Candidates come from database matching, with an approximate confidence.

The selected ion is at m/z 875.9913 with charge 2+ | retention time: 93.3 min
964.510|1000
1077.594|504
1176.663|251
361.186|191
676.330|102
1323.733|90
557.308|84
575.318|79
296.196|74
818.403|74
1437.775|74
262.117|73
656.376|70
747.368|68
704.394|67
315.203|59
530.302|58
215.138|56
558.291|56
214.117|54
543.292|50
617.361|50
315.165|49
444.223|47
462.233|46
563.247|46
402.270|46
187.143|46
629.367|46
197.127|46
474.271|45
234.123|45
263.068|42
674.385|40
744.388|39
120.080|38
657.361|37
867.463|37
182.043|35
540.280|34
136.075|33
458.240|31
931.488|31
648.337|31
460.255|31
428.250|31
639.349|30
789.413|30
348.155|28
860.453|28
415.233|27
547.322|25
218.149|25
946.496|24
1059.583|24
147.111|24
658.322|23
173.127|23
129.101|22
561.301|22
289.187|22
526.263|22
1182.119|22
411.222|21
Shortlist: {"LTVNFVLPYSSQLAAK": "99%"}
Modified residues: none; Molecular formula: C82H131N19O23; Theoretical neutral mass: 1749.9665 Da; Error: +0.9 ppm; Intensity explained: 81%; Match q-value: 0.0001; Order not shown by the fragments: L1-T2, S11-Q12
Matched peaks:
964.510|1000 [y9]
1077.594|504 [y10]
1176.663|251 [y11]
361.186|191 [int(VNF)]
676.330|102 [int(PYSSQL)]
1323.733|90 [y12]
557.308|84 [b5-H2O]
575.318|79 [b5]
296.196|74 [b3-H2O]
818.403|74 [unknown]
1437.775|74 [y13]
262.117|73 [int(NF)]
656.376|70 [b6-H2O]
747.368|68 [unknown]
704.394|67 [y7]
315.203|59 [unknown]
530.302|58 [unknown]
215.138|56 [b2]
558.291|56 [b5-NH3]
214.117|54 [int(VN)]
543.292|50 [unknown]
617.361|50 [y6]
315.165|49 [int(TVN)]
444.223|47 [unknown]
462.233|46 [int(TVNF)]
563.247|46 [int(PYSSQ)]
402.270|46 [y4]
187.143|46 [a2]
629.367|46 [unknown]
197.127|46 [b2-H2O]
474.271|45 [int(NFVL)]
234.123|45 [int(NF-CO)]
263.068|42 [unknown]
674.385|40 [b6]
744.388|39 [unknown]
120.080|38 [imm F]
657.361|37 [b6-NH3]
867.463|37 [y8]
182.043|35 [unknown]
540.280|34 [unknown]
136.075|33 [imm Y]
458.240|31 [unknown]
931.488|31 [unknown]
648.337|31 [unknown]
460.255|31 [int(VNFV)]
428.250|31 [b4]
639.349|30 [unknown]
789.413|30 [unknown]
348.155|28 [int(PYS)]
860.453|28 [unknown]
415.233|27 [unknown]
547.322|25 [a5]
218.149|25 [y2]
946.496|24 [y9-H2O]
1059.583|24 [y10-H2O]
147.111|24 [y1]
658.322|23 [unknown]
173.127|23 [unknown]
129.101|22 [y1-H2O]
561.301|22 [unknown]
289.187|22 [y3]
526.263|22 [unknown]
1182.119|22 [unknown]
411.222|21 [b4-NH3]

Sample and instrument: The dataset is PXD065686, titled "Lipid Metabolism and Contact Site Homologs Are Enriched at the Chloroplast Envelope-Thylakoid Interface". This one is from Lathyrus oleraceus. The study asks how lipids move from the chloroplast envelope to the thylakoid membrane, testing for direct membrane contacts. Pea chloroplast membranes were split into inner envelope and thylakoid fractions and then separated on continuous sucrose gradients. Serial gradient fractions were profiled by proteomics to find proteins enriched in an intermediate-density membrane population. Experimental condition: material: chloroplast membrane fraction; extract: sucrose gradient membrane fraction, in-gel tryptic digest. The protein sample was treated with trypsin for digestion. Measured on Orbitrap Eclipse.